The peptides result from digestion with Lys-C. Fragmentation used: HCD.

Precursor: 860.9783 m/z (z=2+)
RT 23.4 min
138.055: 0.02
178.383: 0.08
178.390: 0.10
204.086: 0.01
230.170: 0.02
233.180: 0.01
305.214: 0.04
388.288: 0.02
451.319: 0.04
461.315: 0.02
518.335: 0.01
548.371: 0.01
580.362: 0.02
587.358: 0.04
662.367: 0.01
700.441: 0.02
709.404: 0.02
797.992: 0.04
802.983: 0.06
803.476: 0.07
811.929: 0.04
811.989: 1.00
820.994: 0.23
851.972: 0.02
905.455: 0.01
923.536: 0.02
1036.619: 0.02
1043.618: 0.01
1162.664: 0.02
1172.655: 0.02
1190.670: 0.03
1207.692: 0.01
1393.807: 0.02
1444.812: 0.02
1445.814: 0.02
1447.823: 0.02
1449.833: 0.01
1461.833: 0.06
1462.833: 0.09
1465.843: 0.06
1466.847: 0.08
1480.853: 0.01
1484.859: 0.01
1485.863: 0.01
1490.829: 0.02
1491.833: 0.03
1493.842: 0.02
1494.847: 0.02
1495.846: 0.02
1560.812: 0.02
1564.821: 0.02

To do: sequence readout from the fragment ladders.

A precursor at m/z 860.9783 with charge 2+ means a neutral mass of 1719.942 Da.

Take water plus a proton (19.018) as the start and read the y series from the C-terminus:
y1 451.319: +432.301 = K(+304.21)
y2 580.362: +129.043 = E
y3 709.404: +129.042 = E
y5 923.536: +214.132 = maybe L/I + T; order not shown
y6 1036.619: +113.083 = L/I
From: last y ion; to: whole peptide (MH+); difference: 684.33 = an unread stretch

b series, N-terminal end first, starting from the mass of a proton (1.007):
b1 461.315: +460.308 = R with the terminal +304.21
b2 518.335: +57.020 = G

Given the precursor mass, the b ion at 518.335 and the y ion at 1036.619 break bonds that are 167.00 apart: S(+79.97)

The steps fix [+304.2071]-RGS[+79.9663]L(214.132 Da)EEK[+304.2071], where a mass stands for residues that they leave open. Leu and Ile weigh the same, so both are written L.

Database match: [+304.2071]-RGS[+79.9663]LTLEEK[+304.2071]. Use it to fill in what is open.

TL weighs 214.132, for the gap of 214.132.
Total: 1719.942 Da calculated, 1719.942 Da from the precursor.

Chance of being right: 99%
Annotation: 451.319 y(1); 580.362 y(2); 709.404 y(3); 923.536 y(5); 1036.619 y(6); 461.315 b(1); 518.335 b(2); 1162.664 y(8)-H3PO4; 587.358 b(3)-H3PO4; 700.441 b(4)-H3PO4; 1043.618 b(7)-H3PO4; 1172.655 b(8)-H3PO4; 811.989 prec-H3PO4++; 851.972 prec-H2O++; 305.214 intact tag